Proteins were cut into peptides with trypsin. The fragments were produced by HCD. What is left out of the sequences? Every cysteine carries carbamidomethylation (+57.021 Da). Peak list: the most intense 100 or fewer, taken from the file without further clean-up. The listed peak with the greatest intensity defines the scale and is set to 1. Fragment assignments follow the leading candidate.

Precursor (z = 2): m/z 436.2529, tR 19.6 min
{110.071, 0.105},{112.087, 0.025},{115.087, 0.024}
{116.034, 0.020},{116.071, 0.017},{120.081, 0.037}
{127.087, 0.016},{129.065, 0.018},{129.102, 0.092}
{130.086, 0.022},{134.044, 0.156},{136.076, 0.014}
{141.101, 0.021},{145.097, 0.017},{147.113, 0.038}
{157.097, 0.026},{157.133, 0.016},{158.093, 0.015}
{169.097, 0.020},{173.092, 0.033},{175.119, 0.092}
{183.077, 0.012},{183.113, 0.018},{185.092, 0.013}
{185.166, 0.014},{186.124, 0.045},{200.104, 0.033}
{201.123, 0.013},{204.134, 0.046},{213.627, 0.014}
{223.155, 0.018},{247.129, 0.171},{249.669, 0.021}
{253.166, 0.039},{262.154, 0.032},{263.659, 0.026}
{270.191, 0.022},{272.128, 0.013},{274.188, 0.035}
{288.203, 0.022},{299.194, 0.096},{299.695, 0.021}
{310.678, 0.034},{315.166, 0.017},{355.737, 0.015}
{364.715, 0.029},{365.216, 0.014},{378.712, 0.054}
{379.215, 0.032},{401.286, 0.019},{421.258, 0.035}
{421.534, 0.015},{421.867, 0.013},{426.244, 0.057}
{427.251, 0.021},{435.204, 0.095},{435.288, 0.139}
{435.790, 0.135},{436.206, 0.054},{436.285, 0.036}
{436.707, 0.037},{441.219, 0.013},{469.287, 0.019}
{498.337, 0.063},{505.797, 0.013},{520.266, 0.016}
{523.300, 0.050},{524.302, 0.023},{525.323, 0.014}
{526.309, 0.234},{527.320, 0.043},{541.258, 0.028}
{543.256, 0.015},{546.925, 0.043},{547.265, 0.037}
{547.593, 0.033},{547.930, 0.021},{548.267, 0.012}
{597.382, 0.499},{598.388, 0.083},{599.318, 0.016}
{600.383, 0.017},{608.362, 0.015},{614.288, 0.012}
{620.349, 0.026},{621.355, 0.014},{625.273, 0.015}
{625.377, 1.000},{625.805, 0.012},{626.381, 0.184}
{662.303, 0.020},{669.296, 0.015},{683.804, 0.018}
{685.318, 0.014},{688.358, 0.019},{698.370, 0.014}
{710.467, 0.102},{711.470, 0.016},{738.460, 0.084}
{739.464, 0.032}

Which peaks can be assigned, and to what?
imm(R-NH3) 112.087 | y1-H2O 116.034 | int. AG 129.065 | int. GV-CO 129.102 | y1 134.044 | int. GV 157.097 | int. QA 200.104 | y2 247.129 | b2-NH3 253.166 | b5++ 263.659 | b2 270.191 | b4 469.287 | b5 526.309 | a6 597.382 | a6 isotope 598.388 | b6 625.377 | b6 isotope 626.381 | a7 710.467 | a7 isotope 711.470 | b7 738.460 | b7 isotope 739.464

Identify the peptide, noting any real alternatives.
IRQAGVID (strong, 90%)